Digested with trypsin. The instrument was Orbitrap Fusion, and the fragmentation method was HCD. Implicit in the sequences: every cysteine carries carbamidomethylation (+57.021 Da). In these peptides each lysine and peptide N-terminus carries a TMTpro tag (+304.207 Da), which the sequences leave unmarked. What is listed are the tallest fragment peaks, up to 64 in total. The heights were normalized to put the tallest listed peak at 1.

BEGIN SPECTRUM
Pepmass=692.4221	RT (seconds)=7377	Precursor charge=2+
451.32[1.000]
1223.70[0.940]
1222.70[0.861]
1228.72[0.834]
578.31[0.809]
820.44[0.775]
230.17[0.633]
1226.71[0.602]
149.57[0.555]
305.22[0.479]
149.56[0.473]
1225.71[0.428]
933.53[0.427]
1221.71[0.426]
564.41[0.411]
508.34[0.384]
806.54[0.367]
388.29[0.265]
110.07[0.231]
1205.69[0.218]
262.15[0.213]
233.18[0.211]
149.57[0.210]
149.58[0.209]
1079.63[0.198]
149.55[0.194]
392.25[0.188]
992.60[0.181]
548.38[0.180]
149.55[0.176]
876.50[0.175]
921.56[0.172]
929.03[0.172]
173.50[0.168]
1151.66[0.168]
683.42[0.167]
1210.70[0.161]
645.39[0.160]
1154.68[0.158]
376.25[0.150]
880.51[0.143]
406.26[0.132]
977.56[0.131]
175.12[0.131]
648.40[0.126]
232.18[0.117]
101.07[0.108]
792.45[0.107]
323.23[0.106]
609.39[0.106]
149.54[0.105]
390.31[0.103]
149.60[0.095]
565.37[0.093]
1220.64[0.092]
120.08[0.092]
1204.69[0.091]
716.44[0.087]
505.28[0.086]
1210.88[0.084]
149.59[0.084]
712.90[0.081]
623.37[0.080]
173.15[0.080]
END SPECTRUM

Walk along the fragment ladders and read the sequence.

The precursor at m/z 692.4221 with charge 2+ has a neutral mass of 1382.830 Da.

y ions: C-terminus first, starting mass water plus a proton (19.018):
y1 451.32: +432.30 = K(+304.21)
y2 564.41: +113.09 = L/I
y4 806.54: +242.13 = possibly E + L/I
y5 921.56: +115.02 = D
y6 992.60: +71.04 = A
Step from the last y ion to MH+: 391.24 = S with the terminal +304.21

Reading the b ions from the N-terminus, with a proton (1.007) as the start:
b1 392.25: +391.24 = S with the terminal +304.21
b(n) 578.31: +186.06 = possibly W, or A + D, or E + G
b(n) 820.44: +242.13 = possibly E + L/I
b(n) 933.53: +113.09 = L/I
The whole peptide (MH+ - H2O) lies 432.30 above the last b ion, matching K(+304.21)

From these steps alone: SAD[242.13 Da]LK. L stands for leucine or isoleucine, which have the same mass.

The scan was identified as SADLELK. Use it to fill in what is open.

242.13: LE, 242.127 by calculation
The peptide's calculated mass is 1382.827 Da.

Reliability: very likely, 95%
What each peak is:
305.22	cleaved tag
392.25	b1
451.32	y1
564.41	y2
578.31	b3
683.42	precursor-H2O++
792.45	a5
806.54	y4
820.44	b5
921.56	y5
933.53	b6
992.60	y6